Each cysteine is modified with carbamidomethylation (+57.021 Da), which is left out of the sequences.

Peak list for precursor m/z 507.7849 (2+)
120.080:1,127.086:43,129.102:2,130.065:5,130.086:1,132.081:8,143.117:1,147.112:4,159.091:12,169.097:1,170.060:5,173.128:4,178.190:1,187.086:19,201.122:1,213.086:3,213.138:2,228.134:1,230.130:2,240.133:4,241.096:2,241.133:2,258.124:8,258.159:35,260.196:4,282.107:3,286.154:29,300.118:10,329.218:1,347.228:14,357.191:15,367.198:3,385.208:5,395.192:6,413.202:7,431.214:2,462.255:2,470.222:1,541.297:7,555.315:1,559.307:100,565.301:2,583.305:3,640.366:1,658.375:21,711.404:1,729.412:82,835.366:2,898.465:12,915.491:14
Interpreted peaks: y1-H2O+ 129.102; y1-NH3+ 130.086; y1+ 147.112; imm W 159.091; internal SL-CO 173.128; internal SL 201.122; internal PD 213.086; internal WA-CO 230.130; internal WA 258.124; a2+ 258.159; y2+ 260.196; internal PDS-H2O 282.107; b2+ 286.154; internal PDS 300.118; y3-H2O+ 329.218; y3+ 347.228; b3+ 357.191; internal PDSL 413.202; y4+ 462.255; y5-H2O+ 541.297; y5+ 559.307; y6-H2O+ 640.366; y6+ 658.375; y7-H2O+ 711.404; y7+ 729.412; y8-NH3+ 898.465; y8+ 915.491
Plausible peptides:
1. VWAVPDSLK, probability 0.99
Formula: C48H75N11O13
Theoretical neutral mass: 1013.5546 Da
Precursor error: +0.7 ppm
Bond coverage: 8 of 8
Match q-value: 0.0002
Stretches of unproven order: none

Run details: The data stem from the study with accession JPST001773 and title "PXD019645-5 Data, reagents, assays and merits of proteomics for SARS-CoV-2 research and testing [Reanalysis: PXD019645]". Protein digestion was performed with trypsin. Spectrometer: Orbitrap Fusion Lumos.